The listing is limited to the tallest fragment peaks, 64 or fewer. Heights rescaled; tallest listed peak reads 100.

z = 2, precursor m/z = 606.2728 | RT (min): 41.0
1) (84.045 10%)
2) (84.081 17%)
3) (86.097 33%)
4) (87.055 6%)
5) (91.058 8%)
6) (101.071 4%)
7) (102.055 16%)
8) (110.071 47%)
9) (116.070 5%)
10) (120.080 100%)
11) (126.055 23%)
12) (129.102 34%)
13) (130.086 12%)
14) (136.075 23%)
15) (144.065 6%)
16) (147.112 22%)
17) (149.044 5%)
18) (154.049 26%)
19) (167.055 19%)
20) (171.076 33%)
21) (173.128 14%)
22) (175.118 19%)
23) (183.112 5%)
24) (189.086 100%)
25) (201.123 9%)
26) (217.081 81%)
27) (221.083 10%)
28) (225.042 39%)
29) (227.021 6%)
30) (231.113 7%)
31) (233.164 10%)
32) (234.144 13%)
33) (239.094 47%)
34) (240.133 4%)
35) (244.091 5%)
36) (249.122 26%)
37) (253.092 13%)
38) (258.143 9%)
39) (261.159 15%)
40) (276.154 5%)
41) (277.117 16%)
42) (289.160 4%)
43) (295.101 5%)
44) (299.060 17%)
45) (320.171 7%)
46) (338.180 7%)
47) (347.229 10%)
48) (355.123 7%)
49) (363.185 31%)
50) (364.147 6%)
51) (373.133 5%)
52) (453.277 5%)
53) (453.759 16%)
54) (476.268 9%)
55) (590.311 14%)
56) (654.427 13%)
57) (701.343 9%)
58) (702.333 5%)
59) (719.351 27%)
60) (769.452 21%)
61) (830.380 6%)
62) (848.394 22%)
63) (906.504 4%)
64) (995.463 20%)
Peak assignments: 147.11 y1 +K | 276.15 y2 +E | 363.19 y3 +S | 476.27 y4 +L | 590.31 y5 +N | 719.35 y6 +Q[Deamidated] | 848.39 y7 +E | 995.46 y8 +F | 217.08 b2 +SE | 364.15 b3 +F | 129.10 y1-H2O | 130.09 y1-NH3 | 258.14 y2-H2O | 701.34 y6-H2O | 830.38 y7-H2O | 189.09 a2 | 173.13 int(LS-CO) | 183.11 int(LS-H2O) | 201.12 int(LS) | 244.09 int(Q[Deamidated]N) | 249.12 int(EF-CO) | 277.12 int(EF) | 355.12 int(EQ[Deamidated]N-H2O) | 373.13 int(EQ[Deamidated]N) | 84.05 imm(E-H2O) | 84.08 imm(K-NH3) | 86.10 imm(L/I) | 87.06 imm(N) | 102.06 imm(E) | 120.08 imm(F)
Assignment: SEFEQ[Deamidated]NLSEK, fairly confident, 90%; SEFEQN[Deamidated]LSEK, doubtful, 10%
Too few site-determining ions to place the modification firmly.
Molecular formula: C51H78N12O22
Mass error: -3.6 ppm
Explained intensity: 58%

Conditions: The sample under study is from Homo sapiens. Sample details: strain: HEK293; material: NOX4 co-immunoprecipitate from cell lysate; treatment: bait: anti-NOX4 antibody; mixed: NOX4 overexpressing versus control HEK293 cells; fraction: gel slice 06. The peptides result from digestion with trypsin. Which fragmentation method? HCD.